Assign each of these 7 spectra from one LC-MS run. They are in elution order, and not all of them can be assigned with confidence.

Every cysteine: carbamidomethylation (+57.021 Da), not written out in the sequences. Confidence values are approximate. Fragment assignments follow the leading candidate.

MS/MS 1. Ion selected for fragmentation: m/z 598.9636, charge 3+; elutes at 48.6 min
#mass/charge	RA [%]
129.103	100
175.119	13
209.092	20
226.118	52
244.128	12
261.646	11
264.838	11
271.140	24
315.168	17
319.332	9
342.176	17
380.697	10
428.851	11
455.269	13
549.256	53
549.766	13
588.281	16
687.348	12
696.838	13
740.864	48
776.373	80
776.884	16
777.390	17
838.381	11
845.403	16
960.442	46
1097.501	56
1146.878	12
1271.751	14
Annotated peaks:
| m/z | ion |
|---|---|
| 175.119 | y1 +R |
| 588.281 | y4 +SYY |
| 687.348 | y5 +V |
| 845.403 | y7 +GT |
| 960.442 | y8 +D |
| 1097.501 | y9 +H |
| 549.256 | y9++ |
| 740.864 | y13++ |
| 776.373 | y14++ +A |
| 244.128 | b2 +DK |
| 315.168 | b3 +A |
| 696.838 | y12-NH3++ |
| 226.118 | b2-H2O |
| 271.140 | int AAQ |
| 342.176 | int AAQA |
Leading candidate: DKAAQAIHDGTVSYYR (confidence 0.99)
Formula: C78H119N23O26
Calculated monoisotopic mass: 1793.8697 Da
Organism: Bacillus subtilis

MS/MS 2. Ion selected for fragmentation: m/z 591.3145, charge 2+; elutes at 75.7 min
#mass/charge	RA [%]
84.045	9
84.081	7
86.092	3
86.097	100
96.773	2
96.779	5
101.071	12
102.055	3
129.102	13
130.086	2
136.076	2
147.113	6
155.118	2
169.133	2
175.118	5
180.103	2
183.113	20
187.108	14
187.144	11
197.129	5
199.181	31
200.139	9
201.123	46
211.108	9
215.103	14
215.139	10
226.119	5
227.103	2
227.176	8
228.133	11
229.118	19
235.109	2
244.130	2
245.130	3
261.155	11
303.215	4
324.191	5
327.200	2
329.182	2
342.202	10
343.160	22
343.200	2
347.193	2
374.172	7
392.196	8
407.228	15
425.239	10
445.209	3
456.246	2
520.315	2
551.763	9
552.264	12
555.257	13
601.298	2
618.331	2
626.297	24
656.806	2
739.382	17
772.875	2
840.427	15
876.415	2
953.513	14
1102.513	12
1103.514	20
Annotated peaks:
| m/z | ion |
|---|---|
| 147.113 | y1 +K |
| 261.155 | y2 +N |
| 392.196 | y3 +M |
| 555.257 | y4 +Y |
| 626.297 | y5 +A |
| 739.382 | y6 +L |
| 840.427 | y7 +T |
| 953.513 | y8 +L |
| 229.118 | b2 +EV |
| 342.202 | b3 +L |
| 129.102 | y1-H2O |
| 130.086 | y1-NH3 |
| 244.130 | y2-NH3 |
| 211.108 | b2-H2O |
| 324.191 | b3-H2O |
| 425.239 | b4-H2O |
| 102.055 | a1 |
| 201.123 | a2 |
| 187.144 | int LT-CO |
| 197.129 | int LT-H2O |
| 215.139 | int LT |
| 235.109 | int AY |
| 84.045 | imm(E-H2O) |
| 84.081 | imm(K-NH3) |
| 86.097 | imm(L/I) |
| 136.076 | imm(Y) |
Leading candidate: EVLTLAYMNK (confidence 0.99)
Formula: C53H88N12O16S
Calculated monoisotopic mass: 1180.6162 Da
Organism: Bacillus subtilis

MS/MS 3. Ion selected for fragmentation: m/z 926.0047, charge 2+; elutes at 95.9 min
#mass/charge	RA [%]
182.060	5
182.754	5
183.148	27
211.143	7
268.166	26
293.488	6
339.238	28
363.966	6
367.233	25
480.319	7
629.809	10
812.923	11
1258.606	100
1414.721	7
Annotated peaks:
| m/z | ion |
|---|---|
| 1258.606 | y13 |
| 629.809 | y13++ |
| 1414.721 | y15 +GV |
| 812.923 | y17++ +PI |
| 183.148 | int LP-CO |
| 211.143 | int LP |
| 268.166 | int PIG |
| 367.233 | int PIGV |
Leading candidate: LLPIGVPGELCVGGDGVAK (confidence 0.60)

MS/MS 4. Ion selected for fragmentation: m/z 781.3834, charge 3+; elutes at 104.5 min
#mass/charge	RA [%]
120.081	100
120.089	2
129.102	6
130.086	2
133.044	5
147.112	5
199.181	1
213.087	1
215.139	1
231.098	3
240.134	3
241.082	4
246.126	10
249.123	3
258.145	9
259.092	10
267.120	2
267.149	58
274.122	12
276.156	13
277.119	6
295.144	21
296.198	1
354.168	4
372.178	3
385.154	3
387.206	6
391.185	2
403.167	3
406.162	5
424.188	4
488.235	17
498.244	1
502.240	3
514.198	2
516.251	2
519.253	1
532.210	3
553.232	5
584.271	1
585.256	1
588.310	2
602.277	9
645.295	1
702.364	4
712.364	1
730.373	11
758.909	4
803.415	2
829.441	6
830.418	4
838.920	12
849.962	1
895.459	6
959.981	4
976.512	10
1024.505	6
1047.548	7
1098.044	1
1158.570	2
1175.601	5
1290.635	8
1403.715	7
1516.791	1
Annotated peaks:
| m/z | ion |
|---|---|
| 147.112 | y1 +K |
| 276.156 | y2 +E |
| 391.185 | y3 +D |
| 488.235 | y4 +P |
| 602.277 | y5 +N |
| 730.373 | y6 +K |
| 829.441 | y7 +V |
| 976.512 | y8 +F |
| 1047.548 | y9 +A |
| 1175.601 | y10 +Q |
| 588.310 | y10++ |
| 1290.635 | y11 +D |
| 1403.715 | y12 +L |
| 702.364 | y12++ |
| 1516.791 | y13 +L |
| 758.909 | y13++ |
| 838.920 | y14++ +C |
| 895.459 | y15++ +I |
| 959.981 | y16++ +E |
| 1024.505 | y17++ +E |
| 1098.044 | y18++ +F |
| 295.144 | b2 +FF |
| 424.188 | b3 +E |
| 553.232 | b4 +E |
| 129.102 | y1-H2O |
| 130.086 | y1-NH3 |
| 258.145 | y2-H2O |
| 584.271 | y5-H2O |
| 585.256 | y5-NH3 |
| 712.364 | y6-H2O |
| 1158.570 | y10-NH3 |
| 830.418 | y14-NH3++ |
| 267.149 | a2 |
| 213.087 | int PD |
| 231.098 | int EE-CO |
| 241.082 | int EE-H2O |
| 246.126 | int IC-CO |
| 249.123 | int FE-CO |
| 259.092 | int EE |
| 274.122 | int IC |
| 277.119 | int FE |
| 354.168 | int EEI-H2O |
| 372.178 | int EEI |
| 385.154 | int EIC-H2O |
| 387.206 | int ICL |
| 403.167 | int EIC |
| 406.162 | int FEE |
| 516.251 | int EICL |
| 532.210 | int EEIC |
| 120.081 | imm(F) |
| 133.044 | imm(C(cam)) |
Leading candidate: FFEEICLLDQAFVKNPDEK (confidence 0.99)
Formula: C107H160N24O33S
Calculated monoisotopic mass: 2341.1300 Da
Organism: Bacillus subtilis

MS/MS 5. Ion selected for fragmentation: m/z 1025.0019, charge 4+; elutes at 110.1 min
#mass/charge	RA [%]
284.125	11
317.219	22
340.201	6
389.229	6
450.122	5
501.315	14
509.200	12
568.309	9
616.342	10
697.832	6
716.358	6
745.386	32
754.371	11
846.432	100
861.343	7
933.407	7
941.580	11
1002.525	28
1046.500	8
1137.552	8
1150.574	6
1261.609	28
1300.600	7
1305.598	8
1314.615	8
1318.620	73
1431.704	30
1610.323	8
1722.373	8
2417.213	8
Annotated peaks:
| m/z | ion |
|---|---|
| 501.315 | y4 |
| 616.342 | y5 +D |
| 745.386 | y6 +E |
| 846.432 | y7 +T |
| 1002.525 | y9 +GV |
| 1261.609 | y12 +GSD |
| 1318.620 | y13 +G |
| 1431.704 | y14 +I |
| 716.358 | y14++ |
| 568.309 | b5 |
| 1137.552 | b10 |
| 754.371 | b13++ +QLE |
| 1300.600 | y13-H2O |
| 1046.500 | b18-H2O++ |
| 340.201 | int PNK |
Leading candidate: LDPNKDLPDEQLEILCESGTDAVIIGGSDGVTEDNVLR (confidence 0.90)
Formula: C172H282N46O67S
Calculated monoisotopic mass: 4095.9794 Da
Organism: Bacillus subtilis

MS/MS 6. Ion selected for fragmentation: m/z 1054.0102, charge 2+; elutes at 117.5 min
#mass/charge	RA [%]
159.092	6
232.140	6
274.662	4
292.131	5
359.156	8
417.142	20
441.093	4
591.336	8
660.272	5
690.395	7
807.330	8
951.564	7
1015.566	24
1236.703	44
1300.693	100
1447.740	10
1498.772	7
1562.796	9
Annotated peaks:
| m/z | ion |
|---|---|
| 232.140 | y2 +GR |
| 591.336 | y5 +VLM(+15.99) |
| 690.395 | y6 +V |
| 1015.566 | y9 +PLD |
| 1300.693 | y12 +PTS |
| 1447.740 | y13 +F |
| 1562.796 | y14 +D |
| 359.156 | b4 |
| 660.272 | b6 +WD |
| 807.330 | b7 +F |
| 951.564 | y9-CH4SO |
| 1236.703 | y12-CH4SO |
| 417.142 | int DWD |
| 159.092 | imm(W) |
Leading candidate: GSVDWDFPTSPLDVVLM(+15.99)GR (confidence 0.90)
Formula: C94H143N23O30S
Calculated monoisotopic mass: 2106.0092 Da
Organism: Bacillus subtilis

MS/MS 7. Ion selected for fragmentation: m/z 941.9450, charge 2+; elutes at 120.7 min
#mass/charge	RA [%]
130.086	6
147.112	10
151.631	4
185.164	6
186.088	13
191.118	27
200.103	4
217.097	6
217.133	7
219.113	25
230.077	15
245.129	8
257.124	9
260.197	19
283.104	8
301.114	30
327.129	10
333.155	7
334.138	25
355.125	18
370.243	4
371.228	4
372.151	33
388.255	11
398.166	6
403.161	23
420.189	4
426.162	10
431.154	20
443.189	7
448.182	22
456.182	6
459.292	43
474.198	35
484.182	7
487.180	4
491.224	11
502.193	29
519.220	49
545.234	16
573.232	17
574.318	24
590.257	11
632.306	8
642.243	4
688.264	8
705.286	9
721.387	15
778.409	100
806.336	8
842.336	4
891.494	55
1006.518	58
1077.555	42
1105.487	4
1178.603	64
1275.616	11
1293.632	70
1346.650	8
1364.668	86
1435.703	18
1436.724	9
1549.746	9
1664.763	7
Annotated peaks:
| m/z | ion |
|---|---|
| 147.112 | y1 +K |
| 260.197 | y2 +L |
| 388.255 | y3 +Q |
| 459.292 | y4 +A |
| 574.318 | y5 +D |
| 721.387 | y6 +F |
| 778.409 | y7 +G |
| 891.494 | y8 +I |
| 1006.518 | y9 +D |
| 1077.555 | y10 +A |
| 1178.603 | y11 +T |
| 1293.632 | y12 +D |
| 1364.668 | y13 +A |
| 1435.703 | y14 +A |
| 1549.746 | y15 +N |
| 1664.763 | y16 +D |
| 219.113 | b2 +FA |
| 334.138 | b3 +D |
| 448.182 | b4 +N |
| 519.220 | b5 +A |
| 590.257 | b6 +A |
| 705.286 | b7 +D |
| 806.336 | b8 +T |
| 1105.487 | b11 +ADI |
| 130.086 | y1-NH3 |
| 370.243 | y3-H2O |
| 371.228 | y3-NH3 |
| 1275.616 | y12-H2O |
| 1346.650 | y13-H2O |
| 431.154 | b4-NH3 |
| 502.193 | b5-NH3 |
| 573.232 | b6-NH3 |
| 191.118 | a2 |
| 420.189 | a4 |
| 491.224 | a5 |
| 186.088 | int NA |
| 200.103 | int AQ |
| 230.077 | int DN |
| 257.124 | int NAA |
| 301.114 | int ADN |
| 372.151 | int ADNA |
Leading candidate: FADNAADTADIGFDAQLK (confidence 0.99)
Formula: C82H123N21O30
Calculated monoisotopic mass: 1881.8745 Da
Organism: Bacillus subtilis

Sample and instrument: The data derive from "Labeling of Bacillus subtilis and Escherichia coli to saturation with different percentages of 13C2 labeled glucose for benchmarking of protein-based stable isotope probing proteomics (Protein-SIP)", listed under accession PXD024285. The study covers Escherichia coli and Bacillus subtilis subsp. subtilis 6051-HGW. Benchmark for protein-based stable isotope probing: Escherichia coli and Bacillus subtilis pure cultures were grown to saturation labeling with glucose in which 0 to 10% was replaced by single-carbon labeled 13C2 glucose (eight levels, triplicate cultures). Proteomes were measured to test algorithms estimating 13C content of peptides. Recorded for this sample: strain: ATCC 6051; material: cells; medium: Bacillus minimal medium with glucose; treatment: glucose-2-13C labeling; dose: 0% 13C2 glucose (natural abundance). The protease here was trypsin. Instrument: Q Exactive Plus, HCD.